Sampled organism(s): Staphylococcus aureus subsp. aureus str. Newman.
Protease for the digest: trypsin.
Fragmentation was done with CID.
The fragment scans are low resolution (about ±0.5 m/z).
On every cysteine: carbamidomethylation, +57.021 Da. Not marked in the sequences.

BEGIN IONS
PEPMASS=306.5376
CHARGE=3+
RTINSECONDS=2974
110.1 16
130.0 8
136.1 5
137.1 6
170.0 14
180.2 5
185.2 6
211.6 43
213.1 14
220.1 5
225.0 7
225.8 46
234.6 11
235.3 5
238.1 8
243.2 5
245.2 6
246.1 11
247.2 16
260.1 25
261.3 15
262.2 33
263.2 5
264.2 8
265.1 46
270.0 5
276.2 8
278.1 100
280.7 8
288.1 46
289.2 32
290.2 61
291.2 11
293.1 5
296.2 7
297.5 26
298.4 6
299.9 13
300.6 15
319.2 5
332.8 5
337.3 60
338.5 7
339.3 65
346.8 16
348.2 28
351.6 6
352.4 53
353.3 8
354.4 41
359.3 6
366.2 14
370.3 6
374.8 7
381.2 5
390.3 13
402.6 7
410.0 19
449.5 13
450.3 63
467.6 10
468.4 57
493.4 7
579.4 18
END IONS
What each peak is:
y1-H2O	137.1
b4^2+	225.8
y4^2+	234.6
b5^2+	290.2
precursor-H2O^3+	300.6
b3-H2O	319.2
b3	337.3
y3	339.3
b6^2+	346.8
b4	450.3
y4	468.4
b5	579.4
Likeliest peptide: K(+8.01)SIIELAK(+8.01)
Match probability: 75%